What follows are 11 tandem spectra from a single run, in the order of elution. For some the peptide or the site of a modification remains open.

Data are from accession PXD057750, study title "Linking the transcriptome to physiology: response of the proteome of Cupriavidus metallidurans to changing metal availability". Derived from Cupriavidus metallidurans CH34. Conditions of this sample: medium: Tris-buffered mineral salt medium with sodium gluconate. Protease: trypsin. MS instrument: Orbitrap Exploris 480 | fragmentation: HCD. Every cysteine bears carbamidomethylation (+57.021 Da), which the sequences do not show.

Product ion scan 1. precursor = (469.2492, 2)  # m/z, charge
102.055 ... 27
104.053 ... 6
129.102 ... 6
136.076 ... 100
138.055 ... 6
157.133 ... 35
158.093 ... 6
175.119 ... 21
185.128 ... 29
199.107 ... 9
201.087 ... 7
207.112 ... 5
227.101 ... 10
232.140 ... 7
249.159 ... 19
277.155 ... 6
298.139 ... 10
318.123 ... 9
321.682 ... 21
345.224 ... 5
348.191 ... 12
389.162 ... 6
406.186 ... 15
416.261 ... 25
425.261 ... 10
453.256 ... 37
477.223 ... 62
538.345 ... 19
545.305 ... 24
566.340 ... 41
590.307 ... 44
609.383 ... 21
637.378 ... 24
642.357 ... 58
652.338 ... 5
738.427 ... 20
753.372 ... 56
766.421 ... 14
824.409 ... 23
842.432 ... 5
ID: LAYLAACR, 99%
Matched intensity: 51% | Protein match: Dienelactone hydrolase (Carboxymethylenebutenolidase) (Rmet_3321, Q1LI33)
Assigned peaks:
102.055 ... 27 ?
104.053 ... 6 ?
129.102 ... 6 ?
136.076 ... 100 imm. Y
138.055 ... 6 ?
157.133 ... 35 a2
158.093 ... 6 y1-NH3
175.119 ... 21 y1
185.128 ... 29 b2
199.107 ... 9 ?
201.087 ... 7 ?
207.112 ... 5 ?
227.101 ... 10 ?
232.140 ... 7 ?
249.159 ... 19 internal YL-CO
277.155 ... 6 internal YL
298.139 ... 10 ?
318.123 ... 9 y2-NH3
321.682 ... 21 ?
345.224 ... 5 ?
348.191 ... 12 b3
389.162 ... 6 y3-NH3
406.186 ... 15 y3
416.261 ... 25 ?
425.261 ... 10 ?
453.256 ... 37 ?
477.223 ... 62 y4
538.345 ... 19 ?
545.305 ... 24 ?
566.340 ... 41 ?
590.307 ... 44 y5
609.383 ... 21 ?
637.378 ... 24 ?
642.357 ... 58 ?
652.338 ... 5 ?
738.427 ... 20 ?
753.372 ... 56 y6
766.421 ... 14 ?
824.409 ... 23 y7
842.432 ... 5 ?
Probably co-isolated: RAPGALAEPEAIGR (3+, m/z 469.93): y2 232.140, y3 345.224, y4 416.261, b5 453.256, y5 545.305, b6 566.340, b7 637.378, y6 642.357, b8 766.421, y8 842.432

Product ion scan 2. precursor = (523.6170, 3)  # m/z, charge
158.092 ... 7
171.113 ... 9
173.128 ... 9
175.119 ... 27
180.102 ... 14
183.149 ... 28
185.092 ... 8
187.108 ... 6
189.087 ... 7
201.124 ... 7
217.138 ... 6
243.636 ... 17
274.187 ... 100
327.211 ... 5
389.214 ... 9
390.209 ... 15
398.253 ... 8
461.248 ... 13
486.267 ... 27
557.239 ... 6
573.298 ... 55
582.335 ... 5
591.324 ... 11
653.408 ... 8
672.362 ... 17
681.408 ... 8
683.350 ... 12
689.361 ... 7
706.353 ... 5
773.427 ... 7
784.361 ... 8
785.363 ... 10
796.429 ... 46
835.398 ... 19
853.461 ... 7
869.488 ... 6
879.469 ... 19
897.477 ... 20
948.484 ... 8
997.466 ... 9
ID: LGARPSVDTVSPDVR, 99%
Matched intensity: 70% | Protein match: Conserved AdoMet-dependent methyltransferase with RNA interaction domain (ycbY, Q1LJ36)
Assigned peaks:
158.092 ... 7 y1-NH3
171.113 ... 9 b2
173.128 ... 9 internal TV-CO
175.119 ... 27 y1
180.102 ... 14 ?
183.149 ... 28 ?
185.092 ... 8 internal PS
187.108 ... 6 internal SV
189.087 ... 7 ?
201.124 ... 7 internal TV
217.138 ... 6 ?
243.636 ... 17 y4²⁺
274.187 ... 100 y2
327.211 ... 5 ?
389.214 ... 9 y3
390.209 ... 15 b8-NH3²⁺
398.253 ... 8 b4
461.248 ... 13 ?
486.267 ... 27 y4
557.239 ... 6 ?
573.298 ... 55 y5
582.335 ... 5 b6
591.324 ... 11 ?
653.408 ... 8 a7
672.362 ... 17 y6
681.408 ... 8 b7
683.350 ... 12 ?
689.361 ... 7 ?
706.353 ... 5 ?
773.427 ... 7 ?
784.361 ... 8 ?
785.363 ... 10 ?
796.429 ... 46 b8
835.398 ... 19 ?
853.461 ... 7 ?
869.488 ... 6 a9
879.469 ... 19 b9-H2O
897.477 ... 20 b9
948.484 ... 8 ?
997.466 ... 9 ?

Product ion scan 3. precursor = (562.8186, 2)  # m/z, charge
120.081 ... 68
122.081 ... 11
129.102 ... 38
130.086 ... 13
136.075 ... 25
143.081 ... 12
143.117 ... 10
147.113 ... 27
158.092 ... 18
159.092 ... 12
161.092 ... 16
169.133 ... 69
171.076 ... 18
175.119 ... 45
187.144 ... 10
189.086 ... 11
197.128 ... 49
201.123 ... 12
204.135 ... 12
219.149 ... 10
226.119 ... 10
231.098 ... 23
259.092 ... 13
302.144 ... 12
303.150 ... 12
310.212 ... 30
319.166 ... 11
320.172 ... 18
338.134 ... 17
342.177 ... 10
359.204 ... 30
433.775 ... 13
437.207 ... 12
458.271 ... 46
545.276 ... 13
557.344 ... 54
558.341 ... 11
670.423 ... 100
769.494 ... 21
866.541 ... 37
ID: EEPVLVVPSR, 99%
Matched intensity: 60% | Protein match: Transcriptional regulator, LysR family (Rmet_4033, Q1LG25)
Assigned peaks:
120.081 ... 68 ?
122.081 ... 11 ?
129.102 ... 38 ?
130.086 ... 13 ?
136.075 ... 25 ?
143.081 ... 12 ?
143.117 ... 10 ?
147.113 ... 27 ?
158.092 ... 18 y1-NH3
159.092 ... 12 ?
161.092 ... 16 ?
169.133 ... 69 internal PV-CO
171.076 ... 18 ?
175.119 ... 45 y1
187.144 ... 10 ?
189.086 ... 11 ?
197.128 ... 49 internal PV
201.123 ... 12 ?
204.135 ... 12 ?
219.149 ... 10 ?
226.119 ... 10 ?
231.098 ... 23 a2
259.092 ... 13 b2
302.144 ... 12 ?
303.150 ... 12 ?
310.212 ... 30 internal PVL
319.166 ... 11 ?
320.172 ... 18 ?
338.134 ... 17 b3-H2O
342.177 ... 10 y3-NH3
359.204 ... 30 y3
433.775 ... 13 y8²⁺
437.207 ... 12 b4-H2O
458.271 ... 46 y4
545.276 ... 13 ?
557.344 ... 54 y5
558.341 ... 11 ?
670.423 ... 100 y6
769.494 ... 21 y7
866.541 ... 37 y8

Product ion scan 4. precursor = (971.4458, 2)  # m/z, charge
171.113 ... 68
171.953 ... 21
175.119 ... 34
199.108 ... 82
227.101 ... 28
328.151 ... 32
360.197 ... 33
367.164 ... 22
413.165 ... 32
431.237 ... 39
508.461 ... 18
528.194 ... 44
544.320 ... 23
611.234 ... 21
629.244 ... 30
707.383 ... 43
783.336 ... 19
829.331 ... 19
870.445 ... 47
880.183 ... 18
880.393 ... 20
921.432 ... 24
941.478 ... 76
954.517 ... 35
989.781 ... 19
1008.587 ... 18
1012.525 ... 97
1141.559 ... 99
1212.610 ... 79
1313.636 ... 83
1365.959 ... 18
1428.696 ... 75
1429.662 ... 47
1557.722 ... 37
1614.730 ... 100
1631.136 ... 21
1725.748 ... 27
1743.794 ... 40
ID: TPEGEDTAEAAYYLAANR, 99%
Matched intensity: 81% | Protein match: Acyl-CoA transferase/carnitine dehydratase (Rmet_0830, Q1LQ60)
Assigned peaks:
171.113 ... 68 a2
171.953 ... 21 ?
175.119 ... 34 y1
199.108 ... 82 b2
227.101 ... 28 internal PE
328.151 ... 32 b3
360.197 ... 33 y3
367.164 ... 22 b4-H2O
413.165 ... 32 internal PEGE
431.237 ... 39 y4
508.461 ... 18 ?
528.194 ... 44 internal PEGED
544.320 ... 23 y5
611.234 ... 21 b6-H2O
629.244 ... 30 b6
707.383 ... 43 y6
783.336 ... 19 ?
829.331 ... 19 ?
870.445 ... 47 y7
880.183 ... 18 ?
880.393 ... 20 ?
921.432 ... 24 ?
941.478 ... 76 y8
954.517 ... 35 ?
989.781 ... 19 ?
1008.587 ... 18 ?
1012.525 ... 97 y9
1141.559 ... 99 y10
1212.610 ... 79 y11
1313.636 ... 83 y12
1365.959 ... 18 ?
1428.696 ... 75 y13
1429.662 ... 47 ?
1557.722 ... 37 y14
1614.730 ... 100 y15
1631.136 ... 21 ?
1725.748 ... 27 y16-H2O
1743.794 ... 40 y16

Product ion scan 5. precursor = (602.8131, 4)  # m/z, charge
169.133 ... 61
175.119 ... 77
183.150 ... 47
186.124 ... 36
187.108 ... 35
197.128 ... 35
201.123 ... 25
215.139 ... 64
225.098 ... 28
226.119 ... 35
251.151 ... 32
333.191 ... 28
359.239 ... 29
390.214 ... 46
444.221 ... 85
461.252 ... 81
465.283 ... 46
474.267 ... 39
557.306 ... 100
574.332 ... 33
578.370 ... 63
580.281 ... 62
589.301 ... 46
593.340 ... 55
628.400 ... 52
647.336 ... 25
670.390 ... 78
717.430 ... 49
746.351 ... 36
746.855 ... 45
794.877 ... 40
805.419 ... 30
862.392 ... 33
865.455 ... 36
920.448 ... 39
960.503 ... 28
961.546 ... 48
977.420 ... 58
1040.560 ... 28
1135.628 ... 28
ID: IHTLIIEPSEGLKDSDADDIAR, 99%
Matched intensity: 30% | Protein match: Succinate--CoA ligase [ADP-forming] subunit beta (sucC, Q1LR71)
Assigned peaks:
169.133 ... 61 ?
175.119 ... 77 y1
183.150 ... 47 ?
186.124 ... 36 ?
187.108 ... 35 ?
197.128 ... 35 ?
201.123 ... 25 ?
215.139 ... 64 ?
225.098 ... 28 ?
226.119 ... 35 ?
251.151 ... 32 b2
333.191 ... 28 ?
359.239 ... 29 y3
390.214 ... 46 ?
444.221 ... 85 ?
461.252 ... 81 ?
465.283 ... 46 b4
474.267 ... 39 y4
557.306 ... 100 ?
574.332 ... 33 ?
578.370 ... 63 b5
580.281 ... 62 ?
589.301 ... 46 y5
593.340 ... 55 ?
628.400 ... 52 ?
647.336 ... 25 ?
670.390 ... 78 ?
717.430 ... 49 ?
746.351 ... 36 y14²⁺
746.855 ... 45 y14²⁺ 13C
794.877 ... 40 y15²⁺
805.419 ... 30 ?
862.392 ... 33 y8
865.455 ... 36 ?
920.448 ... 39 ?
960.503 ... 28 ?
961.546 ... 48 ?
977.420 ... 58 y9
1040.560 ... 28 ?
1135.628 ... 28 ?

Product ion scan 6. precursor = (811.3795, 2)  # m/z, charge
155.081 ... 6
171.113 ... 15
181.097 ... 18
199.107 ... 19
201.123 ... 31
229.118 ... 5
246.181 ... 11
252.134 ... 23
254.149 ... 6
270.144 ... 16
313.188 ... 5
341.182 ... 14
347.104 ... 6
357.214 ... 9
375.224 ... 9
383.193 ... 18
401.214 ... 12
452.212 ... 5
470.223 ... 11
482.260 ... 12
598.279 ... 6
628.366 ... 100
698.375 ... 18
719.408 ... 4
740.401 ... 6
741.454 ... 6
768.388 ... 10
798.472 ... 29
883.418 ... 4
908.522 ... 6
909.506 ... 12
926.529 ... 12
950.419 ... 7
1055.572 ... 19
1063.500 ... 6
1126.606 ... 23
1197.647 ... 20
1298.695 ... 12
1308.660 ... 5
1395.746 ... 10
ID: LCADVLAAYEDPER, 60% or anything else, 40%
Assigned peaks:
155.081 ... 6 ?
171.113 ... 15 ?
181.097 ... 18 ?
199.107 ... 19 ?
201.123 ... 31 ?
229.118 ... 5 ?
246.181 ... 11 ?
252.134 ... 23 ?
254.149 ... 6 ?
270.144 ... 16 ?
313.188 ... 5 ?
341.182 ... 14 ?
347.104 ... 6 ?
357.214 ... 9 ?
375.224 ... 9 ?
383.193 ... 18 ?
401.214 ... 12 y3
452.212 ... 5 ?
470.223 ... 11 ?
482.260 ... 12 ?
598.279 ... 6 ?
628.366 ... 100 ?
698.375 ... 18 ?
719.408 ... 4 ?
740.401 ... 6 ?
741.454 ... 6 ?
768.388 ... 10 ?
798.472 ... 29 ?
883.418 ... 4 ?
908.522 ... 6 ?
909.506 ... 12 ?
926.529 ... 12 ?
950.419 ... 7 y8
1055.572 ... 19 ?
1063.500 ... 6 y9
1126.606 ... 23 ?
1197.647 ... 20 ?
1298.695 ... 12 ?
1308.660 ... 5 ?
1395.746 ... 10 ?

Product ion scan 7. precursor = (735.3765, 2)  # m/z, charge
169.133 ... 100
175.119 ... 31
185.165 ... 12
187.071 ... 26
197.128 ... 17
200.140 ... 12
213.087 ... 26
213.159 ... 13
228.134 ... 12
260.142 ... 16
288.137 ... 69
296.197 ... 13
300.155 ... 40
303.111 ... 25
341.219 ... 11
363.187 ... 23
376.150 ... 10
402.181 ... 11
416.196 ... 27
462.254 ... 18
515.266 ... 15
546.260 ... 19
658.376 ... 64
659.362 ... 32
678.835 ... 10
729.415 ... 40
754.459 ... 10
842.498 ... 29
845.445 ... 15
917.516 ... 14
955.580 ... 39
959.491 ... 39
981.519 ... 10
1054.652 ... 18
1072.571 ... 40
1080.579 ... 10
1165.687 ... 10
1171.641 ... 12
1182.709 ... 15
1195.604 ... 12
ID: IPDYYM(+15.99)NLVAVR, 90%
Matched intensity: 10% | Protein match: Lipoprotein (Rmet_4988, Q1LDC6)
Assigned peaks:
169.133 ... 100 ?
175.119 ... 31 y1
185.165 ... 12 ?
187.071 ... 26 ?
197.128 ... 17 ?
200.140 ... 12 ?
213.087 ... 26 ?
213.159 ... 13 ?
228.134 ... 12 ?
260.142 ... 16 ?
288.137 ... 69 ?
296.197 ... 13 ?
300.155 ... 40 ?
303.111 ... 25 ?
341.219 ... 11 ?
363.187 ... 23 ?
376.150 ... 10 ?
402.181 ... 11 ?
416.196 ... 27 ?
462.254 ... 18 ?
515.266 ... 15 ?
546.260 ... 19 ?
658.376 ... 64 ?
659.362 ... 32 ?
678.835 ... 10 y11²⁺
729.415 ... 40 ?
754.459 ... 10 y7-CH4SO
842.498 ... 29 ?
845.445 ... 15 ?
917.516 ... 14 y8-CH4SO
955.580 ... 39 ?
959.491 ... 39 ?
981.519 ... 10 y8
1054.652 ... 18 ?
1072.571 ... 40 ?
1080.579 ... 10 y9-CH4SO
1165.687 ... 10 ?
1171.641 ... 12 ?
1182.709 ... 15 ?
1195.604 ... 12 y10-CH4SO
Probably co-isolated: GELVLNSVLGQADR (2+, m/z 735.90): b2 187.071, b3 300.155, y5 546.260, y8 845.445, y9 959.491, y10 1072.571, y11 1171.641

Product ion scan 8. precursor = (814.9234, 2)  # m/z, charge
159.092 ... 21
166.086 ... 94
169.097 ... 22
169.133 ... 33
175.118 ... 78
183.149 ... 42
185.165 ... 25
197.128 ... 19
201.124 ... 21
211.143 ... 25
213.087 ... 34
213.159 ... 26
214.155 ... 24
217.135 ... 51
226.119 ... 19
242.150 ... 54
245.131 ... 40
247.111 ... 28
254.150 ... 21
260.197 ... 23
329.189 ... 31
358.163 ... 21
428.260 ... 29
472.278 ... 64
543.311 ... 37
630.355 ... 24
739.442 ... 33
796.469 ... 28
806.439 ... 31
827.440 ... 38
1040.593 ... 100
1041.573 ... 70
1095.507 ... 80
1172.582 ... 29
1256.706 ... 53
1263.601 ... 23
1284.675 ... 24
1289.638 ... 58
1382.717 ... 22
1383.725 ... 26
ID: VM(+15.99)PLWNESIAPDIK, 85% or LMVDEPFGPVAPVTR as its M+1 isotope, 5%
Matched intensity: 16% | Protein match: 2,3-bisphosphoglycerate-dependent phosphoglycerate mutase (gpmA, Q1LRT9)
Assigned peaks, taking the likeliest candidate:
159.092 ... 21 imm. W
166.086 ... 94 ?
169.097 ... 22 ?
169.133 ... 33 ?
175.118 ... 78 ?
183.149 ... 42 ?
185.165 ... 25 ?
197.128 ... 19 ?
201.124 ... 21 ?
211.143 ... 25 ?
213.087 ... 34 ?
213.159 ... 26 ?
214.155 ... 24 ?
217.135 ... 51 ?
226.119 ... 19 ?
242.150 ... 54 ?
245.131 ... 40 ?
247.111 ... 28 b2
254.150 ... 21 ?
260.197 ... 23 y2
329.189 ... 31 ?
358.163 ... 21 ?
428.260 ... 29 ?
472.278 ... 64 y4
543.311 ... 37 y5
630.355 ... 24 ?
739.442 ... 33 ?
796.469 ... 28 ?
806.439 ... 31 ?
827.440 ... 38 ?
1040.593 ... 100 ?
1041.573 ... 70 ?
1095.507 ... 80 ?
1172.582 ... 29 y10
1256.706 ... 53 ?
1263.601 ... 23 ?
1284.675 ... 24 ?
1289.638 ... 58 ?
1382.717 ... 22 y12
1383.725 ... 26 y12 13C

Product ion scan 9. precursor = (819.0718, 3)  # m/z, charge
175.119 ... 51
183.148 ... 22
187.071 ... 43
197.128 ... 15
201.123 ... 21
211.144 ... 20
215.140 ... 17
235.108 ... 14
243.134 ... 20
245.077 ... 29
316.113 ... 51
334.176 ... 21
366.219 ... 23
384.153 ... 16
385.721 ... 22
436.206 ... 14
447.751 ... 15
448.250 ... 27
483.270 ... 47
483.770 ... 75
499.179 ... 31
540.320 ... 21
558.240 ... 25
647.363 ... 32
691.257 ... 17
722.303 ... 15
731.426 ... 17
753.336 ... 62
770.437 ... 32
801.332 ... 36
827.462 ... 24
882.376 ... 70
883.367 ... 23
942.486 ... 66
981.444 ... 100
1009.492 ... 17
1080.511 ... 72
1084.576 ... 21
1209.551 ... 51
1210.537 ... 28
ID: IGYITDMSGLYADIDGPGGLEAVK, 60% or anything else, 40%
Assigned peaks:
175.119 ... 51 ?
183.148 ... 22 ?
187.071 ... 43 ?
197.128 ... 15 ?
201.123 ... 21 ?
211.144 ... 20 ?
215.140 ... 17 ?
235.108 ... 14 ?
243.134 ... 20 ?
245.077 ... 29 ?
316.113 ... 51 ?
334.176 ... 21 b3
366.219 ... 23 ?
384.153 ... 16 ?
385.721 ... 22 y8²⁺
436.206 ... 14 ?
447.751 ... 15 ?
448.250 ... 27 ?
483.270 ... 47 ?
483.770 ... 75 ?
499.179 ... 31 ?
540.320 ... 21 ?
558.240 ... 25 ?
647.363 ... 32 ?
691.257 ... 17 ?
722.303 ... 15 ?
731.426 ... 17 ?
753.336 ... 62 ?
770.437 ... 32 y8
801.332 ... 36 ?
827.462 ... 24 y9
882.376 ... 70 ?
883.367 ... 23 ?
942.486 ... 66 y10
981.444 ... 100 ?
1009.492 ... 17 ?
1080.511 ... 72 ?
1084.576 ... 21 ?
1209.551 ... 51 ?
1210.537 ... 28 ?

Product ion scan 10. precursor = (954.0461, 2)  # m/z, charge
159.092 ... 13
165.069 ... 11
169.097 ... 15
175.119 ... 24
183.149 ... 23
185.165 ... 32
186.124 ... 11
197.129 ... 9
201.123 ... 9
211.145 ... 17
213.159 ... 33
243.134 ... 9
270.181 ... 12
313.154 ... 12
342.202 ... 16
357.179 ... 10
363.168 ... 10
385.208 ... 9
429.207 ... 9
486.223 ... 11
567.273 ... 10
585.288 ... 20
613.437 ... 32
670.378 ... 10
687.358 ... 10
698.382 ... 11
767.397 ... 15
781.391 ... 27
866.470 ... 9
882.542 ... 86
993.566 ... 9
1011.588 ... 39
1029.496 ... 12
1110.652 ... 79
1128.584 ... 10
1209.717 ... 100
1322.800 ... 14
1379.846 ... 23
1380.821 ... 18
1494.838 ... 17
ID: VIEADGIVVEPGDILVLR, 99%
Matched intensity: 70% | Protein match: Cyclase family protein (Rmet_4678, Q1LE86)
Assigned peaks:
159.092 ... 13 ?
165.069 ... 11 ?
169.097 ... 15 ?
175.119 ... 24 y1
183.149 ... 23 ?
185.165 ... 32 a2
186.124 ... 11 ?
197.129 ... 9 ?
201.123 ... 9 ?
211.145 ... 17 ?
213.159 ... 33 b2
243.134 ... 9 internal IE
270.181 ... 12 internal GIV
313.154 ... 12 ?
342.202 ... 16 b3
357.179 ... 10 internal ADGI
363.168 ... 10 ?
385.208 ... 9 internal DGIV
429.207 ... 9 ?
486.223 ... 11 ?
567.273 ... 10 b6-H2O
585.288 ... 20 b6
613.437 ... 32 y5
670.378 ... 10 a7
687.358 ... 10 ?
698.382 ... 11 b7
767.397 ... 15 ?
781.391 ... 27 ?
866.470 ... 9 ?
882.542 ... 86 y8
993.566 ... 9 y9-H2O
1011.588 ... 39 y9
1029.496 ... 12 ?
1110.652 ... 79 y10
1128.584 ... 10 ?
1209.717 ... 100 y11
1322.800 ... 14 y12
1379.846 ... 23 y13
1380.821 ... 18 ?
1494.838 ... 17 y14

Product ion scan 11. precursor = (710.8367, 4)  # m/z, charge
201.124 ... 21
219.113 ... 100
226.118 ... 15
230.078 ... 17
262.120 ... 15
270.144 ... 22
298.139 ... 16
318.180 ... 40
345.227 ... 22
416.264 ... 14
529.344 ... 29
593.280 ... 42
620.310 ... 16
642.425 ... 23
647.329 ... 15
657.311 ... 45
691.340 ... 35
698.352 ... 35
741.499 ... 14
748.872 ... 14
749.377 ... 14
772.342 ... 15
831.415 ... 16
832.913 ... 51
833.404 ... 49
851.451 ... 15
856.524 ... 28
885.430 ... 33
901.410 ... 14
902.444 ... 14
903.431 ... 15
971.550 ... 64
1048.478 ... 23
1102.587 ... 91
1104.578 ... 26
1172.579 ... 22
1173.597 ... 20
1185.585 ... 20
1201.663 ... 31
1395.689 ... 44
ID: DNGCQAGLVFNPATPLHYLDHVMDR, 90%
Matched intensity: 31% | Protein match: Ribulose-phosphate 3-epimerase (cbbE2, Q1LIH8)
Assigned peaks:
201.124 ... 21 ?
219.113 ... 100 ?
226.118 ... 15 ?
230.078 ... 17 b2
262.120 ... 15 ?
270.144 ... 22 internal PAT
298.139 ... 16 ?
318.180 ... 40 ?
345.227 ... 22 ?
416.264 ... 14 ?
529.344 ... 29 ?
593.280 ... 42 y9²⁺
620.310 ... 16 ?
642.425 ... 23 ?
647.329 ... 15 ?
657.311 ... 45 y5
691.340 ... 35 ?
698.352 ... 35 y11²⁺
741.499 ... 14 ?
748.872 ... 14 y12²⁺
749.377 ... 14 y12²⁺ 13C
772.342 ... 15 y6
831.415 ... 16 ?
832.913 ... 51 y14²⁺
833.404 ... 49 ?
851.451 ... 15 ?
856.524 ... 28 ?
885.430 ... 33 y7
901.410 ... 14 ?
902.444 ... 14 ?
903.431 ... 15 ?
971.550 ... 64 ?
1048.478 ... 23 y8
1102.587 ... 91 ?
1104.578 ... 26 ?
1172.579 ... 22 ?
1173.597 ... 20 ?
1185.585 ... 20 ?
1201.663 ... 31 ?
1395.689 ... 44 y11